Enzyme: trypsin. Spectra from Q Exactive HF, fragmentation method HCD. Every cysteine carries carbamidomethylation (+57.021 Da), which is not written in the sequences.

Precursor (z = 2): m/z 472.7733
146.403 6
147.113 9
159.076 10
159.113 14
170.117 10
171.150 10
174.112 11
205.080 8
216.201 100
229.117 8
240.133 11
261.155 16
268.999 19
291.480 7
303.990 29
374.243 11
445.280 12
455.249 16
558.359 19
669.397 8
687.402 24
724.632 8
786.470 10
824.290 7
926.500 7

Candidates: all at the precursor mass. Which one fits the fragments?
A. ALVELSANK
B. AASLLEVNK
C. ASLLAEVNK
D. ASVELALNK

D.

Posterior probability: 99%
Annotation: 147.113: y1 | 159.076: b2 | 240.133: b3-H2O | 261.155: y2 | 374.243: y3 | 445.280: y4 | 558.359: y5 | 669.397: y6-H2O | 687.402: y6 | 786.470: y7